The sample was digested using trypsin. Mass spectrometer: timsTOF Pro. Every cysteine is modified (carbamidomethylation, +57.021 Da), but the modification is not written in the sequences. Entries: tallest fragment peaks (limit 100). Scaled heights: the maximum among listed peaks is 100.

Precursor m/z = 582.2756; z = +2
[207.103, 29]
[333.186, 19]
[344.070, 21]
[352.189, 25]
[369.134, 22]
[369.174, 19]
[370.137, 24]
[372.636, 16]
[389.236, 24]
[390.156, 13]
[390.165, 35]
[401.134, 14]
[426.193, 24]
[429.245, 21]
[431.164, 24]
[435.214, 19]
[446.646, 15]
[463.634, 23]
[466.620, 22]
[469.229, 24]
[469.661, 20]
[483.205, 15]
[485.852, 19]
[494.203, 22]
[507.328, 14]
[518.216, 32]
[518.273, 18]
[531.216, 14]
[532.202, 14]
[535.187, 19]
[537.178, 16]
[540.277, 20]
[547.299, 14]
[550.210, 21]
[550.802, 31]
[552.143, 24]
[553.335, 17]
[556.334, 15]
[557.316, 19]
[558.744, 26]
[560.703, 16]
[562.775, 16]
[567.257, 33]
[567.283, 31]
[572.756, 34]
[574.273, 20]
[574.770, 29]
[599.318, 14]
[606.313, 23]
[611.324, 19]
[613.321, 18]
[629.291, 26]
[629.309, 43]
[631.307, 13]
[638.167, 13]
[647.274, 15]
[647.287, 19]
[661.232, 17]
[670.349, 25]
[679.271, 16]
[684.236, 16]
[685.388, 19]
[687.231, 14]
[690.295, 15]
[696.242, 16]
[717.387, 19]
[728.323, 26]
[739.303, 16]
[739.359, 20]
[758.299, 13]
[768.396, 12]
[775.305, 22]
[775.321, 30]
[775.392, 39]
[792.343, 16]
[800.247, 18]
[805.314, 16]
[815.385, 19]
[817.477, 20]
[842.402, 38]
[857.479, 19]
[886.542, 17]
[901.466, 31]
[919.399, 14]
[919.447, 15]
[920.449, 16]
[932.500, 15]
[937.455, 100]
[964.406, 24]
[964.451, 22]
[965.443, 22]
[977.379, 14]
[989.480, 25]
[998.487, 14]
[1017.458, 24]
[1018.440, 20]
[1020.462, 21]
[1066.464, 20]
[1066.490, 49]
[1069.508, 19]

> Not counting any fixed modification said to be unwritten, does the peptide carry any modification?
None.

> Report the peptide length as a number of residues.
Peptide length = 9 residues.

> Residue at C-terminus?
K, lysine.

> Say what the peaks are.
389.24 (y3), 390.17 (b3), 469.23 (y7(2+)), 518.22 (b4), 518.27 (y4), 629.31 (y5-17), 758.30 (b6-17), 775.32 (b6), 919.45 (y7-18), 920.45 (y7-17), 937.46 (y7), 1017.46 (b8), 1066.49 (y8)

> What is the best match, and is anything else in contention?
PEYQQELEK - almost certain, 99%

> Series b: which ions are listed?
b3, b4, b6 and b8.

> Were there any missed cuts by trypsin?
Missed cleavages: none.

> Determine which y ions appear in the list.
y3, y4, y7 and y8.

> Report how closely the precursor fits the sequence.
The mass error is -12.0 ppm, as the calculated m/z is 582.2826.